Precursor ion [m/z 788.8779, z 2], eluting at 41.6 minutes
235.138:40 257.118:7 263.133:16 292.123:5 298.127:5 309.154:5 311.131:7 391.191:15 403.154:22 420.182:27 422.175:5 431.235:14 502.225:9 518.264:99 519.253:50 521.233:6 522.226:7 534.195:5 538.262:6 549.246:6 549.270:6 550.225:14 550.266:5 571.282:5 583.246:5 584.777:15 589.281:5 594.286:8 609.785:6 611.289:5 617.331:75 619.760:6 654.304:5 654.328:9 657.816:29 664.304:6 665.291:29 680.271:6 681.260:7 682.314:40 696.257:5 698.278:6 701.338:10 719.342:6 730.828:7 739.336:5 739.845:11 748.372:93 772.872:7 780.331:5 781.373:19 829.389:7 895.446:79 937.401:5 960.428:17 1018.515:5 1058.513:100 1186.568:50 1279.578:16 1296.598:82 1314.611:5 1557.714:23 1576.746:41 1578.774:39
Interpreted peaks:
235.138,a2+
263.133,b2+
391.191,b3+
431.235,y4+
502.225,b4-NH3+
518.264,y5+
519.253,b4+
521.233,y9-NH3++
583.246,internal YQQY
584.777,y10-H2O++
617.331,y6+
657.816,y11++
664.304,b5-H2O+
665.291,b5-NH3+
682.314,b5+
730.828,y12-NH3++
739.336,y12++
748.372,y7+
829.389,b6+
895.446,y8+
960.428,b7+
1058.513,y9+
1186.568,y10+
1296.598,y11-H2O+
1314.611,y11+
1576.746,prec+
Match: VYQQYFMVSNAAR
ID confidence: 99%
PTMs: none; Formula: C71H105N19O20S; Calculated mass: 1575.7504 Da; Cleavages seen: 9 of 12; Measured neutral mass: 1575.741 Da; Order taken from the database: N10-R13

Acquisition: The sample was digested using trypsin.